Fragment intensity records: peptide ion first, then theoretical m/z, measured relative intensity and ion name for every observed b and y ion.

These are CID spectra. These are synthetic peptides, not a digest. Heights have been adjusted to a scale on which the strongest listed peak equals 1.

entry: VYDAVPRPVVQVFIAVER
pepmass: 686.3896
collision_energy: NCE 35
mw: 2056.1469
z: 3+
peakList:
  - Mz: 202.119
    y: 0.001
    ann: "y(3)(2+)"
  - Mz: 263.139
    y: 0.020
    ann: "b(2)"
  - Mz: 294.179
    y: 0.002
    ann: "y(5)(2+)"
  - Mz: 304.162
    y: 0.006
    ann: "y(2)"
  - Mz: 367.713
    y: 0.006
    ann: "y(6)(2+)"
  - Mz: 378.166
    y: 0.042
    ann: "b(3)"
  - Mz: 401.216
    y: 0.003
    ann: "b(7)(2+)"
  - Mz: 403.230
    y: 0.027
    ann: "y(3)"
  - Mz: 417.248
    y: 0.005
    ann: "y(7)(2+)"
  - Mz: 449.203
    y: 0.060
    ann: "b(4)"
  - Mz: 474.267
    y: 0.036
    ann: "y(4)"
  - Mz: 481.277
    y: 0.009
    ann: "y(8)(2+)"
  - Mz: 499.277
    y: 0.002
    ann: "b(9)(2+)"
  - Mz: 548.271
    y: 0.179
    ann: "b(5)"
  - Mz: 580.345
    y: 0.008
    ann: "y(10)(2+)"
  - Mz: 587.351
    y: 0.035
    ann: "y(5)"
  - Mz: 612.840
    y: 0.027
    ann: "b(11)(2+)"
  - Mz: 645.324
    y: 0.004
    ann: "b(6)"
  - Mz: 662.375
    y: 0.080
    ann: "b(12)(2+)"
  - Mz: 706.922
    y: 0.008
    ann: "y(12)(2+)"
  - Mz: 734.420
    y: 0.061
    ann: "y(6)"
  - Mz: 735.909
    y: 0.046
    ann: "b(13)(2+)"
  - Mz: 755.449
    y: 1.000
    ann: "y(13)(2+)"
  - Mz: 792.451
    y: 0.045
    ann: "b(14)(2+)"
  - Mz: 801.425
    y: 0.006
    ann: "b(7)"
  - Mz: 804.983
    y: 0.112
    ann: "y(14)(2+)"
  - Mz: 827.969
    y: 0.036
    ann: "b(15)(2+)"
  - Mz: 833.488
    y: 0.032
    ann: "y(7)"
  - Mz: 840.501
    y: 0.087
    ann: "y(15)(2+)"
  - Mz: 877.504
    y: 0.017
    ann: "b(16)(2+)"
  - Mz: 898.015
    y: 0.336
    ann: "y(16)(2+)"
  - Mz: 898.478
    y: 0.336
    ann: "b(8)"
  - Mz: 942.025
    y: 0.009
    ann: "b(17)(2+)"
  - Mz: 961.547
    y: 0.006
    ann: "y(8)"
  - Mz: 979.547
    y: 0.024
    ann: "y(17)(2+)"
  - Mz: 997.547
    y: 0.004
    ann: "b(9)"
  - Mz: 1060.615
    y: 0.003
    ann: "y(9)"
  - Mz: 1096.615
    y: 0.007
    ann: "b(10)"
  - Mz: 1159.683
    y: 0.001
    ann: "y(10)"
  - Mz: 1224.674
    y: 0.004
    ann: "b(11)"
  - Mz: 1256.736
    y: 0.001
    ann: "y(11)"
  - Mz: 1323.742
    y: 0.003
    ann: "b(12)"
  - Mz: 1470.810
    y: 0.001
    ann: "b(13)"
  - Mz: 1654.932
    y: 0.001
    ann: "b(15)"

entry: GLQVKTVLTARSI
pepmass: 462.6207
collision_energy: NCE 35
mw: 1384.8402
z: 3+
peakList:
  - Mz: 132.102
    y: 0.002
    ann: "y(1)"
  - Mz: 171.113
    y: 0.176
    ann: "b(2)"
  - Mz: 188.121
    y: 0.006
    ann: "y(3)(2+)"
  - Mz: 219.134
    y: 0.011
    ann: "y(2)"
  - Mz: 223.640
    y: 0.003
    ann: "y(4)(2+)"
  - Mz: 263.671
    y: 0.006
    ann: "b(5)(2+)"
  - Mz: 274.164
    y: 0.314
    ann: "y(5)(2+)"
  - Mz: 299.171
    y: 0.146
    ann: "b(3)"
  - Mz: 314.195
    y: 0.021
    ann: "b(6)(2+)"
  - Mz: 330.706
    y: 0.277
    ann: "y(6)(2+)"
  - Mz: 363.729
    y: 0.188
    ann: "b(7)(2+)"
  - Mz: 375.235
    y: 0.103
    ann: "y(3)"
  - Mz: 380.240
    y: 0.022
    ann: "y(7)(2+)"
  - Mz: 398.240
    y: 0.130
    ann: "b(4)"
  - Mz: 420.271
    y: 0.636
    ann: "b(8)(2+)"
  - Mz: 430.764
    y: 0.017
    ann: "y(8)(2+)"
  - Mz: 446.272
    y: 0.439
    ann: "y(4)"
  - Mz: 470.795
    y: 0.103
    ann: "b(9)(2+)"
  - Mz: 494.811
    y: 0.082
    ann: "y(9)(2+)"
  - Mz: 506.314
    y: 0.048
    ann: "b(10)(2+)"
  - Mz: 526.335
    y: 0.058
    ann: "b(5)"
  - Mz: 544.345
    y: 0.354
    ann: "y(10)(2+)"
  - Mz: 547.320
    y: 1.000
    ann: "y(5)"
  - Mz: 584.364
    y: 0.075
    ann: "b(11)(2+)"
  - Mz: 608.375
    y: 0.732
    ann: "y(11)(2+)"
  - Mz: 627.382
    y: 0.147
    ann: "b(6)"
  - Mz: 627.880
    y: 0.147
    ann: "b(12)(2+)"
  - Mz: 660.404
    y: 0.215
    ann: "y(6)"
  - Mz: 726.451
    y: 0.254
    ann: "b(7)"
  - Mz: 759.472
    y: 0.005
    ann: "y(7)"
  - Mz: 839.535
    y: 0.146
    ann: "b(8)"
  - Mz: 860.520
    y: 0.003
    ann: "y(8)"
  - Mz: 940.583
    y: 0.002
    ann: "b(9)"

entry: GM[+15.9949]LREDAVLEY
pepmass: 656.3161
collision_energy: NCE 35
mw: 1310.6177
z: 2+
peakList:
  - Mz: 205.064
    y: 0.002
    ann: "b(2)"
  - Mz: 311.124
    y: 0.051
    ann: "y(2)"
  - Mz: 318.148
    y: 0.004
    ann: "b(3)"
  - Mz: 395.182
    y: 0.019
    ann: "b(7)(2+)"
  - Mz: 424.208
    y: 0.103
    ann: "y(3)"
  - Mz: 444.716
    y: 0.018
    ann: "b(8)(2+)"
  - Mz: 474.249
    y: 0.020
    ann: "b(4)"
  - Mz: 501.258
    y: 0.124
    ann: "b(9)(2+)"
  - Mz: 523.276
    y: 0.039
    ann: "y(4)"
  - Mz: 554.288
    y: 0.006
    ann: "y(9)(2+)"
  - Mz: 565.779
    y: 1.000
    ann: "b(10)(2+)"
  - Mz: 594.313
    y: 0.017
    ann: "y(5)"
  - Mz: 603.292
    y: 0.017
    ann: "b(5)"
  - Mz: 627.805
    y: 0.006
    ann: "y(10)(2+)"
  - Mz: 709.340
    y: 0.009
    ann: "y(6)"
  - Mz: 718.319
    y: 0.007
    ann: "b(6)"
  - Mz: 789.356
    y: 0.037
    ann: "b(7)"
  - Mz: 838.383
    y: 0.011
    ann: "y(7)"
  - Mz: 888.424
    y: 0.225
    ann: "b(8)"
  - Mz: 994.484
    y: 0.006
    ann: "y(8)"
  - Mz: 1001.508
    y: 0.221
    ann: "b(9)"
  - Mz: 1130.551
    y: 0.068
    ann: "b(10)"

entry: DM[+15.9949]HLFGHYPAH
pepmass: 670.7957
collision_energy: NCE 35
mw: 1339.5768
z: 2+
peakList:
  - Mz: 227.114
    y: 0.056
    ann: "y(2)"
  - Mz: 263.070
    y: 0.022
    ann: "b(2)"
  - Mz: 324.167
    y: 0.431
    ann: "y(3)"
  - Mz: 341.159
    y: 0.015
    ann: "y(6)(2+)"
  - Mz: 359.155
    y: 0.011
    ann: "b(6)(2+)"
  - Mz: 400.129
    y: 0.162
    ann: "b(3)"
  - Mz: 471.235
    y: 0.046
    ann: "y(8)(2+)"
  - Mz: 487.230
    y: 0.335
    ann: "y(4)"
  - Mz: 509.216
    y: 0.042
    ann: "b(8)(2+)"
  - Mz: 513.213
    y: 0.337
    ann: "b(4)"
  - Mz: 539.765
    y: 0.737
    ann: "y(9)(2+)"
  - Mz: 593.261
    y: 0.159
    ann: "b(10)(2+)"
  - Mz: 613.282
    y: 1.000
    ann: "y(10)(2+)"
  - Mz: 624.289
    y: 0.283
    ann: "y(5)"
  - Mz: 660.281
    y: 0.218
    ann: "b(5)"
  - Mz: 681.310
    y: 0.255
    ann: "y(6)"
  - Mz: 717.302
    y: 0.079
    ann: "b(6)"
  - Mz: 828.379
    y: 0.723
    ann: "y(7)"
  - Mz: 854.361
    y: 0.314
    ann: "b(7)"
  - Mz: 941.463
    y: 0.331
    ann: "y(8)"
  - Mz: 1017.425
    y: 0.558
    ann: "b(8)"
  - Mz: 1078.522
    y: 0.109
    ann: "y(9)"
  - Mz: 1114.477
    y: 0.039
    ann: "b(9)"
  - Mz: 1185.515
    y: 0.587
    ann: "b(10)"

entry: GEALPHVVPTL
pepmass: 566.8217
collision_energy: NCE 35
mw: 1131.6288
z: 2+
peakList:
  - Mz: 187.071
    y: 0.025
    ann: "b(2)"
  - Mz: 233.150
    y: 0.041
    ann: "y(2)"
  - Mz: 258.108
    y: 0.053
    ann: "b(3)"
  - Mz: 330.202
    y: 0.690
    ann: "y(3)"
  - Mz: 371.193
    y: 0.066
    ann: "b(4)"
  - Mz: 381.729
    y: 0.001
    ann: "y(7)(2+)"
  - Mz: 402.224
    y: 0.003
    ann: "b(8)(2+)"
  - Mz: 429.271
    y: 0.045
    ann: "y(4)"
  - Mz: 438.271
    y: 0.008
    ann: "y(8)(2+)"
  - Mz: 450.751
    y: 0.026
    ann: "b(9)(2+)"
  - Mz: 468.245
    y: 0.005
    ann: "b(5)"
  - Mz: 473.790
    y: 0.032
    ann: "y(9)(2+)"
  - Mz: 501.274
    y: 0.165
    ann: "b(10)(2+)"
  - Mz: 528.339
    y: 0.004
    ann: "y(5)"
  - Mz: 538.311
    y: 0.007
    ann: "y(10)(2+)"
  - Mz: 605.304
    y: 0.005
    ann: "b(6)"
  - Mz: 665.398
    y: 0.004
    ann: "y(6)"
  - Mz: 704.373
    y: 0.055
    ann: "b(7)"
  - Mz: 762.451
    y: 0.170
    ann: "y(7)"
  - Mz: 803.441
    y: 1.000
    ann: "b(8)"
  - Mz: 875.535
    y: 0.032
    ann: "y(8)"
  - Mz: 900.494
    y: 0.012
    ann: "b(9)"
  - Mz: 946.572
    y: 0.034
    ann: "y(9)"
  - Mz: 1001.541
    y: 0.045
    ann: "b(10)"

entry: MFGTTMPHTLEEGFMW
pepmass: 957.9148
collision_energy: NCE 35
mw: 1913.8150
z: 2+
peakList:
  - Mz: 279.116
    y: 0.011
    ann: "b(2)"
  - Mz: 336.138
    y: 0.273
    ann: "y(2)"
  - Mz: 437.185
    y: 0.036
    ann: "b(4)"
  - Mz: 452.196
    y: 0.001
    ann: "b(8)(2+)"
  - Mz: 483.206
    y: 0.025
    ann: "y(3)"
  - Mz: 538.233
    y: 0.031
    ann: "b(5)"
  - Mz: 540.228
    y: 0.061
    ann: "y(4)"
  - Mz: 559.262
    y: 0.008
    ann: "b(10)(2+)"
  - Mz: 575.255
    y: 0.017
    ann: "y(9)(2+)"
  - Mz: 623.782
    y: 0.015
    ann: "y(10)(2+)"
  - Mz: 623.783
    y: 0.015
    ann: "b(11)(2+)"
  - Mz: 669.270
    y: 0.190
    ann: "y(5)"
  - Mz: 669.273
    y: 0.190
    ann: "b(6)"
  - Mz: 688.305
    y: 0.016
    ann: "b(12)(2+)"
  - Mz: 689.302
    y: 0.042
    ann: "y(11)(2+)"
  - Mz: 716.815
    y: 0.152
    ann: "b(13)(2+)"
  - Mz: 739.826
    y: 0.037
    ann: "y(12)(2+)"
  - Mz: 766.326
    y: 0.007
    ann: "b(7)"
  - Mz: 790.350
    y: 0.667
    ann: "y(13)(2+)"
  - Mz: 798.313
    y: 0.105
    ann: "y(6)"
  - Mz: 818.860
    y: 0.168
    ann: "y(14)(2+)"
  - Mz: 855.870
    y: 0.990
    ann: "b(15)(2+)"
  - Mz: 892.395
    y: 0.065
    ann: "y(15)(2+)"
  - Mz: 903.385
    y: 0.039
    ann: "b(8)"
  - Mz: 911.397
    y: 0.102
    ann: "y(7)"
  - Mz: 1004.433
    y: 0.041
    ann: "b(9)"
  - Mz: 1012.444
    y: 0.030
    ann: "y(8)"
  - Mz: 1117.517
    y: 0.188
    ann: "b(10)"
  - Mz: 1149.503
    y: 0.033
    ann: "y(9)"
  - Mz: 1246.556
    y: 1.000
    ann: "y(10)"
  - Mz: 1246.559
    y: 1.000
    ann: "b(11)"
  - Mz: 1375.602
    y: 0.278
    ann: "b(12)"
  - Mz: 1377.597
    y: 0.230
    ann: "y(11)"
  - Mz: 1432.624
    y: 0.146
    ann: "b(13)"
  - Mz: 1478.644
    y: 0.123
    ann: "y(12)"
  - Mz: 1579.692
    y: 0.757
    ann: "y(13)"
  - Mz: 1636.713
    y: 0.058
    ann: "y(14)"
  - Mz: 1710.732
    y: 0.085
    ann: "b(15)"
  - Mz: 1783.782
    y: 0.003
    ann: "y(15)"

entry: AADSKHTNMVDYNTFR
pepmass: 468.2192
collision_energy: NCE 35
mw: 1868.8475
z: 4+
peakList:
  - Mz: 143.081
    y: 0.017
    ann: "b(2)"
  - Mz: 175.119
    y: 0.045
    ann: "y(1)"
  - Mz: 204.103
    y: 0.008
    ann: "b(6)(3+)"
  - Mz: 212.121
    y: 0.014
    ann: "y(3)(2+)"
  - Mz: 237.786
    y: 0.022
    ann: "b(7)(3+)"
  - Mz: 258.108
    y: 0.015
    ann: "b(3)"
  - Mz: 269.143
    y: 0.021
    ann: "y(4)(2+)"
  - Mz: 305.651
    y: 0.004
    ann: "b(6)(2+)"
  - Mz: 319.480
    y: 0.014
    ann: "b(9)(3+)"
  - Mz: 322.187
    y: 0.101
    ann: "y(2)"
  - Mz: 345.140
    y: 0.014
    ann: "b(4)"
  - Mz: 350.674
    y: 0.027
    ann: "y(5)(2+)"
  - Mz: 352.503
    y: 0.012
    ann: "b(10)(3+)"
  - Mz: 356.175
    y: 0.011
    ann: "b(7)(2+)"
  - Mz: 390.845
    y: 0.086
    ann: "b(11)(3+)"
  - Mz: 408.188
    y: 0.012
    ann: "y(6)(2+)"
  - Mz: 413.196
    y: 0.015
    ann: "b(8)(2+)"
  - Mz: 423.235
    y: 0.124
    ann: "y(3)"
  - Mz: 473.235
    y: 0.005
    ann: "b(5)"
  - Mz: 478.716
    y: 0.067
    ann: "b(9)(2+)"
  - Mz: 483.214
    y: 0.124
    ann: "b(13)(3+)"
  - Mz: 509.245
    y: 0.012
    ann: "y(12)(3+)"
  - Mz: 516.896
    y: 0.151
    ann: "b(14)(3+)"
  - Mz: 523.242
    y: 0.015
    ann: "y(8)(2+)"
  - Mz: 528.251
    y: 0.080
    ann: "b(10)(2+)"
  - Mz: 537.278
    y: 0.043
    ann: "y(4)"
  - Mz: 538.256
    y: 0.035
    ann: "y(13)(3+)"
  - Mz: 576.598
    y: 0.038
    ann: "y(14)(3+)"
  - Mz: 580.264
    y: 0.052
    ann: "y(9)(2+)"
  - Mz: 585.764
    y: 1.000
    ann: "b(11)(2+)"
  - Mz: 600.277
    y: 0.278
    ann: "y(15)(3+)"
  - Mz: 610.294
    y: 0.113
    ann: "b(6)"
  - Mz: 667.296
    y: 0.219
    ann: "b(12)(2+)"
  - Mz: 699.317
    y: 0.002
    ann: "y(11)(2+)"
  - Mz: 700.341
    y: 0.005
    ann: "y(5)"
  - Mz: 711.342
    y: 0.004
    ann: "b(7)"
  - Mz: 724.317
    y: 0.116
    ann: "b(13)(2+)"
  - Mz: 763.364
    y: 0.004
    ann: "y(12)(2+)"
  - Mz: 815.368
    y: 0.003
    ann: "y(6)"
  - Mz: 825.385
    y: 0.001
    ann: "b(8)"
  - Mz: 848.375
    y: 0.001
    ann: "b(15)(2+)"
  - Mz: 899.912
    y: 0.001
    ann: "y(15)(2+)"
  - Mz: 914.437
    y: 0.008
    ann: "y(7)"
  - Mz: 956.425
    y: 0.001
    ann: "b(9)"
  - Mz: 1055.494
    y: 0.001
    ann: "b(10)"
  - Mz: 1159.520
    y: 0.001
    ann: "y(9)"

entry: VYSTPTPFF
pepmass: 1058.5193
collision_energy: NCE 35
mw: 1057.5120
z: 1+
peakList:
  - Mz: 313.155
    y: 0.019
    ann: "y(2)"
  - Mz: 350.171
    y: 0.002
    ann: "b(3)"
  - Mz: 410.207
    y: 0.498
    ann: "y(3)"
  - Mz: 451.219
    y: 0.034
    ann: "b(4)"
  - Mz: 511.255
    y: 0.037
    ann: "y(4)"
  - Mz: 548.271
    y: 0.009
    ann: "b(5)"
  - Mz: 608.308
    y: 1.000
    ann: "y(5)"
  - Mz: 649.319
    y: 0.161
    ann: "b(6)"
  - Mz: 709.356
    y: 0.135
    ann: "y(6)"
  - Mz: 746.372
    y: 0.008
    ann: "b(7)"
  - Mz: 796.388
    y: 0.136
    ann: "y(7)"
  - Mz: 893.440
    y: 0.122
    ann: "b(8)"
  - Mz: 959.451
    y: 0.023
    ann: "y(8)"